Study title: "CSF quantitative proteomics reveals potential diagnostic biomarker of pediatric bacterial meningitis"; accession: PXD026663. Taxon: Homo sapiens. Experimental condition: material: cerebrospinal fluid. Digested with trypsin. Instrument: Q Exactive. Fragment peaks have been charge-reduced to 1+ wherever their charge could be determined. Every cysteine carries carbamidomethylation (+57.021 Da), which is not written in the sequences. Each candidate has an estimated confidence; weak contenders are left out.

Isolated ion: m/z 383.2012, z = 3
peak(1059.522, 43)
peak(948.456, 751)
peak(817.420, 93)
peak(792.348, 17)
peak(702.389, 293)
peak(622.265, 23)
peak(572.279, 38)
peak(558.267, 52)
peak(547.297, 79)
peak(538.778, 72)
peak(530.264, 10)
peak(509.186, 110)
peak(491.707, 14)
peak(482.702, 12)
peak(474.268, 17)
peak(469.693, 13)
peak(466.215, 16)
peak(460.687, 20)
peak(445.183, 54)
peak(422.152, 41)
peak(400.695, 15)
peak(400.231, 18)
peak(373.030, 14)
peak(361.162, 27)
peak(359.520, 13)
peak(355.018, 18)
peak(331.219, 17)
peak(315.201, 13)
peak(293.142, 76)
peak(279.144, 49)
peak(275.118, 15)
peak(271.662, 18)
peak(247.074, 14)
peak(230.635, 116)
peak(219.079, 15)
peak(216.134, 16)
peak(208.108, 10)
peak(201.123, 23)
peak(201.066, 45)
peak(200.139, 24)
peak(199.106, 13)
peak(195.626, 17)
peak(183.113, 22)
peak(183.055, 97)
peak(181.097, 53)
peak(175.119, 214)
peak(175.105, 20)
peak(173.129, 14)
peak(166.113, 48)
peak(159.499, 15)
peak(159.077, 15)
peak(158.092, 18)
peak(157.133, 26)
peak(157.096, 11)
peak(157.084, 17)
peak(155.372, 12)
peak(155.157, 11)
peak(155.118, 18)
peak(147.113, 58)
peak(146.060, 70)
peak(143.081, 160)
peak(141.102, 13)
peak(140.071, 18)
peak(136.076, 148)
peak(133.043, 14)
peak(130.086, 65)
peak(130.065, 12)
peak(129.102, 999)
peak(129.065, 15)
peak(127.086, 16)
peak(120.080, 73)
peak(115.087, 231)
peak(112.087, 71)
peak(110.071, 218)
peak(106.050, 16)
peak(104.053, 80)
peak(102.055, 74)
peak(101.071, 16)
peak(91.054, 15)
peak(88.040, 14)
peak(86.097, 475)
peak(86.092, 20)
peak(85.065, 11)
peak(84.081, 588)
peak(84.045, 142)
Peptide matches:
* AKMDLEERR - near certain, 99%
Modified residues: none
Molecular formula: C46H82N16O16S
Matched intensity: 49%
Cleavages seen: 7 of 8
Species: Homo sapiens
Labelled peaks: 175.119 (y1), 331.219 (y2), 166.113 (y2++), 230.635 (y3++), 702.389 (y5), 817.420 (y6), 948.456 (y7), 538.778 (y8++), 359.520 (y8+++), 200.139 (b2), 158.092 (y1-NH3), 572.279 (y4-NH3), 400.695 (y6-NH3++), 466.215 (y7-NH3++), 1059.522 (y8-NH3), 530.264 (y8-NH3++), 183.113 (b2-NH3), 84.045 (E-H2O immonium), 84.081 (K-NH3 immonium), 86.097 (L/I immonium), 88.040 (D immonium), 102.055 (E immonium), 104.053 (M immonium), 112.087 (R-NH3 immonium)